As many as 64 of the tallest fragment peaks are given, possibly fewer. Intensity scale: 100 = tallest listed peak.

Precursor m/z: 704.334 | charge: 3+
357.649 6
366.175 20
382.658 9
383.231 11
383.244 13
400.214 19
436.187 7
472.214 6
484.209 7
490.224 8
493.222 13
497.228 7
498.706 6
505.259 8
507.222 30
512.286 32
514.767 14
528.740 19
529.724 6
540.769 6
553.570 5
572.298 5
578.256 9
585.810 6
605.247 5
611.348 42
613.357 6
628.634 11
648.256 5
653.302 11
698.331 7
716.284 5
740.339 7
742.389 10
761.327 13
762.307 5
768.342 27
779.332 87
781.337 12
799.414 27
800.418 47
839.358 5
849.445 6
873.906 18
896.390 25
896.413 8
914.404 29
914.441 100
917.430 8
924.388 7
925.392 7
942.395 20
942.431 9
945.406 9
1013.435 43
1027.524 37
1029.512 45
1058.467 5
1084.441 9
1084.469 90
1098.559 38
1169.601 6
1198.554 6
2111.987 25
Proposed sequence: VEHPDNSYAALDGMVEHVK
P(correct): 99%
Also possible: none
Modifications: none
Matched intensity: 61%
Cleavages seen: 12 of 18
Residues whose order the peaks leave open: V1-H3, P4-D5, N6-S7, H17-K19
Ion assignments: y8 914.441 | b10 1084.469 | b7 779.332 | b9 1013.435 | y5 611.348 | y10 1098.559 | y9 1027.524 | y4 512.286 | b9^2 507.222 | a8 914.404 | y7 799.414 | b3 366.175 | b8 942.395 | y7^2 400.214 | b7-H2O 761.327 | y3 383.244 | y6 742.389 | b5 578.256 | y9-H2O^2 505.259 | b8-H2O M+1 925.392 | b8-H2O 924.388 | p-H2O^3 698.331 | b9-NH3^2 498.706 | y11 1169.601 | b7-NH3 762.307

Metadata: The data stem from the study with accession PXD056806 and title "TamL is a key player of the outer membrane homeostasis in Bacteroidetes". The biological material was derived from Flavobacterium johnsoniae. Sample conditions: medium: CYE medium. The protein sample was treated with trypsin for digestion. MS/MS acquired on timsTOF Pro.